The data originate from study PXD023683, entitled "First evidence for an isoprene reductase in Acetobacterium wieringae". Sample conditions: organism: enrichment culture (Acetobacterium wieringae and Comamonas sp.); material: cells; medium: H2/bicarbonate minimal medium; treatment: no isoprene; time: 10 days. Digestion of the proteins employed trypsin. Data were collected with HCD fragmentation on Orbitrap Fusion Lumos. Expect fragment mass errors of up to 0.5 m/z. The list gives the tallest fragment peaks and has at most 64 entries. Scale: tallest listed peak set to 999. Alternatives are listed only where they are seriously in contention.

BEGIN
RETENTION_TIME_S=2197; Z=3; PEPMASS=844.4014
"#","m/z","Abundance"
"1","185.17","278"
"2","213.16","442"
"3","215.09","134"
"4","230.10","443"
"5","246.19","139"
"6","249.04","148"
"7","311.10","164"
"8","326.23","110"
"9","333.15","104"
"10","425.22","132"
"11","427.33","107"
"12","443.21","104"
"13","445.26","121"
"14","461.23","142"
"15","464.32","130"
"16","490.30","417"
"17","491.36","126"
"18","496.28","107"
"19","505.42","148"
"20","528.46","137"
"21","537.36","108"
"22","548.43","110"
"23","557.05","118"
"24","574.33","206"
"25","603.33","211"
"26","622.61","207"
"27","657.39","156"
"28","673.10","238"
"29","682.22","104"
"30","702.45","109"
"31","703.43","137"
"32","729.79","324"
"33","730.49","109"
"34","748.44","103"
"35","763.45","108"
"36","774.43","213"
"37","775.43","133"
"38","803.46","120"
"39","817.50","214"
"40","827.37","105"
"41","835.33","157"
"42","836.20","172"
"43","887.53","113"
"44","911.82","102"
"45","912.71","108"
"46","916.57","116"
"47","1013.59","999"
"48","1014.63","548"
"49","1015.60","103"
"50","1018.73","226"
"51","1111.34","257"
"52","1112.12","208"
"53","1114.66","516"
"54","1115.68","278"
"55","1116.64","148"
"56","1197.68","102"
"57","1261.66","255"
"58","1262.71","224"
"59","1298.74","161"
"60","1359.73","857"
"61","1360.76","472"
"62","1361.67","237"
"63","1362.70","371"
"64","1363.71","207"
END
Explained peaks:
  333.15 y3
  461.23 y4
  703.43 y6
  774.43 y7
  887.53 y8
  1359.73 y12
  729.79 y13^2
  1111.34 y21^2
  311.10 b2
  425.22 b3
  213.16 b3^2
  496.28 b4
  537.36 b10^2
  748.44 b14-H2O^2
  574.33 y5 or y10^2
  1018.73 y19^2 or y9
  775.43 y7 M+1
  1360.76 y12 M+1
Rank 1: YM[Oxidation]NANVAGVHVPDEMIAELQADK
Chance of being right: 99%
Precursor mass error: -0.3 ppm; Explained intensity: 31%; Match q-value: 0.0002